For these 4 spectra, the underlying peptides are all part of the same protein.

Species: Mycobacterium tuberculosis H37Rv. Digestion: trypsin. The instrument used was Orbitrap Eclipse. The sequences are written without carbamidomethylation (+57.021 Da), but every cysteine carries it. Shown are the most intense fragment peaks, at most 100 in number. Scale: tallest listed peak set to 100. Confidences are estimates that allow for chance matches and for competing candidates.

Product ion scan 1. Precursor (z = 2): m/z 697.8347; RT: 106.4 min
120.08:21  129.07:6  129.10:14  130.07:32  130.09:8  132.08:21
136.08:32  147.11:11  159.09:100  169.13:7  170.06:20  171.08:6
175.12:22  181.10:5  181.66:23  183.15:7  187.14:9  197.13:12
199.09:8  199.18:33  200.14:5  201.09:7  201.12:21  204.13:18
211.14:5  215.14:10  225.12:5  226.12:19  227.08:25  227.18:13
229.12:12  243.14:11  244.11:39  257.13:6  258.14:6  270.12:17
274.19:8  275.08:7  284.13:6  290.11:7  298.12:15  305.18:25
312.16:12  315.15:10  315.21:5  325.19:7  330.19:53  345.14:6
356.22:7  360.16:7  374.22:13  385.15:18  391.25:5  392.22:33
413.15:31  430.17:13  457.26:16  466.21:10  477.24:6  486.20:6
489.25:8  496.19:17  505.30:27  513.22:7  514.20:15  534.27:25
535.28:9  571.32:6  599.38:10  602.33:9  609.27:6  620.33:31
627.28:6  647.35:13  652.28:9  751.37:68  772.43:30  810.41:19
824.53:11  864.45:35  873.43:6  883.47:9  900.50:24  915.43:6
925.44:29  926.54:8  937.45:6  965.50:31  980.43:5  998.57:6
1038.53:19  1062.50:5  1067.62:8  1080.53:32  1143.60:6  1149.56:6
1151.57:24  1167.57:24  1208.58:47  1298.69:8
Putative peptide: WGADTIMDLSTGK, high, 99%
Fragment annotation:
159.09,imm. W
751.37,y7
1208.58,y12
244.11,b2
864.45,y8
392.22,y4
1080.53,y10
965.50,y9
620.33,y6
505.30,y5
305.18,y3
1151.57,y11
204.13,y2
129.10,y1-H2O
430.17,b4
147.11,y1
315.15,b3
130.09,y1-NH3
360.16,internal-IMD
345.14,internal-GADT
Probable second peptide in the scan: LLELDYLGGSGTR (2+, m/z 697.37): y1 175.12, b2 227.18, b3 356.22, y5 477.24, y6 534.27, y8 810.41, y9 925.44, y10 1038.53, y11 1167.57

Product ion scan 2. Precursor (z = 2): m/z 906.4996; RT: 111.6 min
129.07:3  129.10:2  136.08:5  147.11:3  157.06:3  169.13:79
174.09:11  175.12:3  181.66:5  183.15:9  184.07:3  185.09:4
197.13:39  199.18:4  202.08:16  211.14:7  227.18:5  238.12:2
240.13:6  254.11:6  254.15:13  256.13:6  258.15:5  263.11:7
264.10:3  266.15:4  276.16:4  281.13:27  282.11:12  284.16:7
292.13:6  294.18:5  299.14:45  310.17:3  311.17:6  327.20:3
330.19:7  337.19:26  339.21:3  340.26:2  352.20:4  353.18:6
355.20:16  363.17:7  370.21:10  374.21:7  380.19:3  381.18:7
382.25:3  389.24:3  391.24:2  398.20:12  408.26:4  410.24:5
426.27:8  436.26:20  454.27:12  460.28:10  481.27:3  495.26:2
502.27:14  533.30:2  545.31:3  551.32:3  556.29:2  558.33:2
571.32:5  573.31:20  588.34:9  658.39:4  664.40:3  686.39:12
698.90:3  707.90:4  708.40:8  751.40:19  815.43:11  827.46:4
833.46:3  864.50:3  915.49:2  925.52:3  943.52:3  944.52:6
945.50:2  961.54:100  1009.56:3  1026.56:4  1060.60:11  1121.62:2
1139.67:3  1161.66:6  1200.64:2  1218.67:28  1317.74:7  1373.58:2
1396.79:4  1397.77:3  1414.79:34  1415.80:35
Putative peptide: NSPVPVGTVPIYQALEK, high, 99%
Fragment annotation:
961.54,y8
169.13,internal-PV-CO
299.14,b3
197.13,internal-PV
1415.80,y13 M+1
1414.79,y13
1218.67,y11
281.13,b3-H2O
573.31,internal-PIYQA
751.40,y6
355.20,internal-PVGT
202.08,b2
502.27,internal-PIYQ
254.15,internal-PVG
398.20,b4
282.11,b3-NH3
454.27,internal-PVGTV
686.39,internal-PIYQAL
174.09,a2
1060.60,y9
370.21,a4
460.28,y4
183.15,internal-PI-CO
588.34,y5
211.14,internal-PI
284.16,internal-SPV
363.17,internal-YQA
374.21,internal-PIY
1317.74,y12
381.18,b4-NH3
1161.66,y10
944.52,y8-NH3
292.13,internal-YQ
258.15,y2-H2O
294.18,internal-PVP
136.08,imm. Y
707.90,y13²⁺
185.09,internal-SP
276.16,y2
266.15,internal-SPV-H2O
1396.79,y13-H2O
698.90,y13-H2O²⁺
184.07,b2-H2O
380.19,b4-H2O
389.24,y3
481.27,y8²⁺
943.52,y8-H2O
833.46,b9-H2O
1397.77,y13-NH3
551.32,internal-PVPVGT
147.11,y1
129.10,y1-H2O

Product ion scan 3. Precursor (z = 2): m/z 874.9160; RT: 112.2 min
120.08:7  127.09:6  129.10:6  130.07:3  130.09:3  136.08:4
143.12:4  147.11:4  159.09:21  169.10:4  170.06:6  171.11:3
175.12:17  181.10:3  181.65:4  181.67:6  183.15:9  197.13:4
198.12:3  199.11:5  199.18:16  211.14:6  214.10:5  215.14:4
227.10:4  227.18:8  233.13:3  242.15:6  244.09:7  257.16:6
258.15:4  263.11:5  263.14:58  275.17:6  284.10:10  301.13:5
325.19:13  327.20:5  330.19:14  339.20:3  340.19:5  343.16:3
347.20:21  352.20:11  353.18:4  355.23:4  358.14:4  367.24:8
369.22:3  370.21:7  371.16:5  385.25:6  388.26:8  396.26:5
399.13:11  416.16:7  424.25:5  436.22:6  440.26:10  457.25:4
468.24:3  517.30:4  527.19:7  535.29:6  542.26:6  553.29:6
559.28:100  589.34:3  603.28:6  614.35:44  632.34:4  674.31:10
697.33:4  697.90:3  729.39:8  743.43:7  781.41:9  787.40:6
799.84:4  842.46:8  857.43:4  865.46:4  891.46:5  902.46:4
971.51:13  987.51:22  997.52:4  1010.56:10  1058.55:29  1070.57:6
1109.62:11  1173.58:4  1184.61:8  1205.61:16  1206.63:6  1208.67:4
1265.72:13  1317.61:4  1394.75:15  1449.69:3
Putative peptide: WNDQFALSLDPDTAR, high, 99%
Fragment annotation:
559.28,y5
1058.55,y10
987.51,y9
159.09,imm. W
347.20,y3
175.12,y1
1205.61,y11
399.13,b3-NH3
284.10,b2-NH3
674.31,y6
120.08,imm. F
527.19,b4-NH3
416.16,b3
542.26,y5-NH3
787.40,y7
385.25,internal-ALSL
301.13,b2
358.14,internal-NDQ

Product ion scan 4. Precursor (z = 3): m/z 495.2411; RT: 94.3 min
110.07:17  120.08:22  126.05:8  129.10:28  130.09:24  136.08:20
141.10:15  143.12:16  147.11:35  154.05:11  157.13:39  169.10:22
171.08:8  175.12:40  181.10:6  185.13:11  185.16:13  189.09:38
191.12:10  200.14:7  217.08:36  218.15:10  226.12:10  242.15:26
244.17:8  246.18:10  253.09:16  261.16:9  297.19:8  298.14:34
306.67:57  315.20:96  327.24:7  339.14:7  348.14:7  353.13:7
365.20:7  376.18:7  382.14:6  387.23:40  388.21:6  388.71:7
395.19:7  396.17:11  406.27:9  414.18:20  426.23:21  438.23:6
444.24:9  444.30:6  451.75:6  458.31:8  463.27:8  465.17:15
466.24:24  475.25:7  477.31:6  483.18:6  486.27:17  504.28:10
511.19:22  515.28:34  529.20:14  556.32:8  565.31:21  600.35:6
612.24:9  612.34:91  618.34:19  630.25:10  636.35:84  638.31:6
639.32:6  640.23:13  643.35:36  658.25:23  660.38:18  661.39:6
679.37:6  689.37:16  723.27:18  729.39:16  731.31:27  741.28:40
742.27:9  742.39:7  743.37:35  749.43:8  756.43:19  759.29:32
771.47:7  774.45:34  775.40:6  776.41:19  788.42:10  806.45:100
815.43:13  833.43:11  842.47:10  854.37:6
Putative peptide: EFHDETLPAEPAK, high, 99%
Fragment annotation:
315.20,y3
612.34,y6
306.67,y6²⁺
741.28,b6-H2O
147.11,y1
298.14,internal-PAE
515.28,y5
759.29,b6
129.10,y1-H2O
130.09,y1-NH3
658.25,b5
120.08,imm. F
511.19,b4-H2O
426.23,y4-H2O
414.18,b3
110.07,imm. H
529.20,b4
640.23,b5-H2O
396.17,b3-H2O
218.15,y2
630.25,a5
444.24,y4
297.19,y3-H2O
395.19,internal-PAEP
200.14,y2-H2O
483.18,internal-HDET
382.14,internal-HDE
854.37,b7-H2O
Probable second peptide in the scan: ALGIAVYQR (2+, m/z 495.79): y1 175.12, b2 185.13, b3 242.15, y3 466.24, y4 565.31, y5 636.35, y6 749.43, y7 806.45

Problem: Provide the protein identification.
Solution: Phosphomethylpyrimidine synthase (thiC, P9WG79).

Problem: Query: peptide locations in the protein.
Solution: WGADTIMDLSTGK (169-181), NSPVPVGTVPIYQALEK (193-209), WNDQFALSLDPDTAR (456-470), EFHDETLPAEPAK (471-483).

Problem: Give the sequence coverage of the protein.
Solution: That is 58 of 547 residues, so 11%.